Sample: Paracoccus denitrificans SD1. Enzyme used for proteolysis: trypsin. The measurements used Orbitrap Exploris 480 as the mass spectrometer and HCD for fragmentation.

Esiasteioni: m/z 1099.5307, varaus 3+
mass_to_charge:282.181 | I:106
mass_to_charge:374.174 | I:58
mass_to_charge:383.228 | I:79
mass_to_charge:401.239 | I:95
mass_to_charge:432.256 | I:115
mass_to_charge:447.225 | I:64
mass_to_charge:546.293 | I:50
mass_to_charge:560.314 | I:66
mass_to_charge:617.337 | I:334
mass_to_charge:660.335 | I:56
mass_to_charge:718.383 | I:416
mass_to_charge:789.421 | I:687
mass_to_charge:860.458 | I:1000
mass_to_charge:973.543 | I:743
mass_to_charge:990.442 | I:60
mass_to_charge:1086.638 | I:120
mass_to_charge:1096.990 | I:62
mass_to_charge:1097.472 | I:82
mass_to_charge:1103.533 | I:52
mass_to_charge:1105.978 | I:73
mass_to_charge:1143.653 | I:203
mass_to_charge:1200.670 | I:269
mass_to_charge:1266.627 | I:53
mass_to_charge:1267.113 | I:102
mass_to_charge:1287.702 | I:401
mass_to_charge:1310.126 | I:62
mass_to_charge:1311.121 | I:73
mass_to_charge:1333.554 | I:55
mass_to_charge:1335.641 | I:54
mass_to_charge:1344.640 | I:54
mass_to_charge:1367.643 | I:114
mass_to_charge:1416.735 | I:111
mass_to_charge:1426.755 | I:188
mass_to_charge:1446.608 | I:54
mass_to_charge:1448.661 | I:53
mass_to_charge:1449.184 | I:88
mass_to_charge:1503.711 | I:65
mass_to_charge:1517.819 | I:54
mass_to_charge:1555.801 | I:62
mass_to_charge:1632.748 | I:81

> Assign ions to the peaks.
mz,ion
432.26,y4
560.31,y5 +Q
617.34,y6 +G
718.38,y7 +T
789.42,y8 +A
860.46,y9 +A
973.54,y10 +L
1143.65,y12 +GL
1200.67,y13 +G
1287.70,y14 +S
1416.74,y15 +E
1310.13,y25++
1448.66,y27++ +YN
401.24,b4
1503.71,b13
1632.75,b14 +E
1105.98,b20++
282.18,b3-H2O
383.23,b4-H2O
546.29,b5-H2O
660.34,b6-H2O
1097.47,b20-NH3++

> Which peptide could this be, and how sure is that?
{"VSLTYNSPIEHDFEM[+15.9949]TESGGLLAATGQGTVR": "almost certain"}

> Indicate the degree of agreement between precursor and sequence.
The theoretical m/z is 1099.5295, which gives an error of +1.1 ppm.

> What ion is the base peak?
It is y9 at m/z 860.458: the last 9 residues (AATGQGTVR), charge 1+.